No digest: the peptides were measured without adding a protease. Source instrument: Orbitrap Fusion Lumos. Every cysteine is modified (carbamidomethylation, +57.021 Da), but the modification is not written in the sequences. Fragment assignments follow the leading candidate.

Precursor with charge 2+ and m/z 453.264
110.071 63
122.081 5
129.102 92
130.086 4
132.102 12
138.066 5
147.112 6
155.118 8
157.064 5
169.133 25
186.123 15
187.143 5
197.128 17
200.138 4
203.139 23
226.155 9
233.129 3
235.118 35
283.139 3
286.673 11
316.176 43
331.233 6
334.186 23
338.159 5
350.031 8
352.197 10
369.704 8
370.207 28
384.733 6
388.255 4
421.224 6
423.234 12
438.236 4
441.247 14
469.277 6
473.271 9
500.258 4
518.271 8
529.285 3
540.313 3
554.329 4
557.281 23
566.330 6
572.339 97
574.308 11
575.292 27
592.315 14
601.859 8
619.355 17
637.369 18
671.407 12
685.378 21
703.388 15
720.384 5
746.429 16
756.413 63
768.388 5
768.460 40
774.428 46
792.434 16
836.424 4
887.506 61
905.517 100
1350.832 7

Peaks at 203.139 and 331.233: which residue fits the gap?
Peak-to-peak difference 128.094; matches lysine (K), residue mass 128.095.

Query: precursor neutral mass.
With 1.00728 as the proton mass, (m/z − 1.00728) × 2 = 904.513 Da.

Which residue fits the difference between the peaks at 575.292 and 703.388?
Between the peaks lies a gap of 128.096, matching lysine (K), for which the residue mass is 128.095.

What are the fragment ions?
905.517 -> precursor; 572.339 -> y6; 110.071 -> imm H; 756.413 -> b8-H2O; 774.428 -> b8; 316.176 -> b3-H2O; 768.460 -> y8; 235.118 -> b2; 370.207 -> int PSGK; 575.292 -> b6; 169.133 -> int PV-CO; 203.139 -> y2; 334.186 -> b3; 557.281 -> b6-H2O; 685.378 -> b7-H2O; 197.128 -> int PV; 746.429 -> a8; 186.123 -> int GK; 703.388 -> b7; 441.247 -> int PSGKA; 132.102 -> y1; 671.407 -> y7; 286.673 -> y6^2; 352.197 -> b7^2; 518.271 -> b5; 566.330 -> int PVPSGK; 331.233 -> y3; 384.733 -> y8^2; 554.329 -> y6-H2O; 200.138 -> int KA; 388.255 -> y4; 500.258 -> b5-H2O; 438.236 -> int PVPSG

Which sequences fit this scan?
HPVPSGKAL, very high, 99%

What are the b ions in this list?
b2, b3, b5, b6, b7 and b8.

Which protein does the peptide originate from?
MHC class I polypeptide-related sequence B (MICB, Q29980), residues 293 to 301.

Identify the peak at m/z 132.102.
mz=132.102; ion=y1; description=the last residue (L), charge 1+

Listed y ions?
y1, y2, y3, y4, y6, y7 and y8.